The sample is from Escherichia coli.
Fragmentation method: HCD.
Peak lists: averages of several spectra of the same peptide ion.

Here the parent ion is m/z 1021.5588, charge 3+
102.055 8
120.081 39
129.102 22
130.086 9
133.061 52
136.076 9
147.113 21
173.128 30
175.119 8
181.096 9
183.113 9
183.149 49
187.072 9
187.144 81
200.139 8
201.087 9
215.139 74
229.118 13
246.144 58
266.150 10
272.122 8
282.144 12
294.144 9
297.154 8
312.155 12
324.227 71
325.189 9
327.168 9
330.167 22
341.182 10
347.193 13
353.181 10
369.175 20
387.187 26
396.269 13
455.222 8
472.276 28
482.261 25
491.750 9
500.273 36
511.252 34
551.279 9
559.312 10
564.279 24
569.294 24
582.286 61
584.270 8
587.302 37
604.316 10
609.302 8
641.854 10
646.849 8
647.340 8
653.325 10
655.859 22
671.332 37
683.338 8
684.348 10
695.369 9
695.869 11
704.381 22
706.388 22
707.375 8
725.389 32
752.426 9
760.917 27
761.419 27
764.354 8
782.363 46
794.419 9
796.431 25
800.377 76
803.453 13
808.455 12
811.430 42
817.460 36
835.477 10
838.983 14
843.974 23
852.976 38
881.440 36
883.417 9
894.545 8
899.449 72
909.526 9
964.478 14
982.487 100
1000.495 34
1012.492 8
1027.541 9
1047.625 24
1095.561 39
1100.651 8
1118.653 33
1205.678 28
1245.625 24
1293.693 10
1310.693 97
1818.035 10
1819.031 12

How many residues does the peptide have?
31 amino acid residues.

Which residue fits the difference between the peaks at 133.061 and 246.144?
Observed difference: 113.083. Matching residue: leucine or isoleucine (L/I). Residue mass: 113.084.

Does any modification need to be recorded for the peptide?
No, none.

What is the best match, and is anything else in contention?
- SLEGLSPTNKPSVPILAIPTTAGTAAEVTIN (prob. 99%)

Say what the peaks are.
133.061 y1 +N, 246.144 y2 +I, 347.193 y3 +T, 1245.625 y13, 330.167 b3 +SLE, 387.187 b4 +G, 500.273 b5 +L, 587.302 b6 +S, 684.348 b7 +P, 899.449 b9 +TN, 1027.541 b10 +K, 1310.693 b13 +PSV, 655.859 b13++, 704.381 b14++ +P, 760.917 b15++ +I, 817.460 b16++ +L, 852.976 b17++ +A, 1818.035 b18 +I, 909.526 b18++, 229.118 y2-NH3, 183.113 b2-H2O, 312.155 b3-H2O, 369.175 b4-H2O, 482.261 b5-H2O, 569.294 b6-H2O, 881.440 b9-H2O, 646.849 b13-H2O++, 647.340 b13-NH3++, 695.369 b14-H2O++, 695.869 b14-NH3++, 808.455 b16-H2O++, 843.974 b17-H2O++, 173.128 a2, 472.276 a5, 559.312 a6, 272.122 int AAE, 324.227 int PIL, 102.055 Imm-E, 761.419 b15++ iso1, 1819.031 b18 iso1

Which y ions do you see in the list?
y1, y2, y3 and y13.